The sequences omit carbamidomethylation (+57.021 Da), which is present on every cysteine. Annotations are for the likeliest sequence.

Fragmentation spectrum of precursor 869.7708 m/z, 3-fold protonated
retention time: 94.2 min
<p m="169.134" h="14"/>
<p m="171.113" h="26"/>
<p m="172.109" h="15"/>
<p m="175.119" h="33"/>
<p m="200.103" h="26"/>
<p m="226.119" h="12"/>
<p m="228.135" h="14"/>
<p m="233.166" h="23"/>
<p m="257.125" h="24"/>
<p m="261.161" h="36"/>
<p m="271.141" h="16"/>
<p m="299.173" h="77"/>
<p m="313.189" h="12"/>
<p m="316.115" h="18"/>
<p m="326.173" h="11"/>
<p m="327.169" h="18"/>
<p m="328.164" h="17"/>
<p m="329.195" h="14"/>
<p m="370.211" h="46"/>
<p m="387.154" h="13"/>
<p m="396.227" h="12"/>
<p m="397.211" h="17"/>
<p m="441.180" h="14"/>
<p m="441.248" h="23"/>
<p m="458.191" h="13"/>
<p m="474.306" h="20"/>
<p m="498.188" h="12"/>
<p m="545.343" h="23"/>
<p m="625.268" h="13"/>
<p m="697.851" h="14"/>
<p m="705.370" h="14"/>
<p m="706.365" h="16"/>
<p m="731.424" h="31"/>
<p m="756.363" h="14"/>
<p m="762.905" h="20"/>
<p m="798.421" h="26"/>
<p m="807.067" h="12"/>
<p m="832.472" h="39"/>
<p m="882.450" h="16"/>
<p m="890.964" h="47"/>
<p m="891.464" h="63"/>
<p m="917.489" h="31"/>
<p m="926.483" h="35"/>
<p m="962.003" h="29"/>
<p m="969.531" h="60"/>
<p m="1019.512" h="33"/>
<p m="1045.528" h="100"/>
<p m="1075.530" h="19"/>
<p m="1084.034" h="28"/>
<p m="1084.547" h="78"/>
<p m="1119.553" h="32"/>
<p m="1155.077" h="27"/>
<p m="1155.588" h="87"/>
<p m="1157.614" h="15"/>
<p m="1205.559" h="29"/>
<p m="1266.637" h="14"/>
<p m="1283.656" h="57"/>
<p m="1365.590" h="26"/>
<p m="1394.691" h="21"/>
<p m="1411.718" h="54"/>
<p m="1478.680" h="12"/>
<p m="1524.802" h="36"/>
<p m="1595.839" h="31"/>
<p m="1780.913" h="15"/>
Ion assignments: 175.119 = y1 +R, 474.306 = y4 +TVV, 545.343 = y5 +A, 731.424 = y6 +W, 832.472 = y7 +T, 969.531 = y8 +H, 1155.588 = y10 +AD, 1283.656 = y11 +Q, 1411.718 = y12 +Q, 706.365 = y12²⁺, 1524.802 = y13 +L, 762.905 = y13²⁺, 1595.839 = y14 +A, 798.421 = y14²⁺, 1780.913 = y16 +GQ, 890.964 = y16²⁺, 926.483 = y17²⁺ +A, 962.003 = y18²⁺ +A, 1019.512 = y19²⁺ +D, 1084.034 = y20²⁺ +E, 1119.553 = y21²⁺ +A, 1155.077 = y22²⁺ +A, 171.113 = b2 +AV, 299.173 = b3 +Q, 370.211 = b4 +A, 441.248 = b5 +A, 756.363 = b8 +EDA, 1266.637 = y11-NH3, 1394.691 = y12-NH3, 697.851 = y12-NH3²⁺, 882.450 = y16-NH3²⁺, 1075.530 = y20-NH3²⁺, 172.109 = QA-CO internal, 200.103 = QA internal, 228.135 = VQ internal, 257.125 = QQ internal, 271.141 = QAA internal, 313.189 = QAL internal, 316.115 = AED internal, 328.164 = QQA internal, 387.154 = AAED internal, 891.464 = y16²⁺ iso1
Top hit: AVQAAEDAAGQALQQADHTWATVVR
Certainty: 0.99
Intensity explained: 71%
Cleavages seen: 19 of 24
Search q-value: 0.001
Precursor neutral mass: 2606.291 Da
Order not shown by the fragments: A1-V2, G10-Q11, A16-D17, T22-V24

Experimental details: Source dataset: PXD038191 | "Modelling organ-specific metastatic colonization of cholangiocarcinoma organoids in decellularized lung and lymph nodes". The biological source of the sample is Homo sapiens. The sample: material: decellularized lung tissue. Peptides were generated by digestion with trypsin. The instrument was Orbitrap Fusion Lumos, and the fragmentation method was HCD.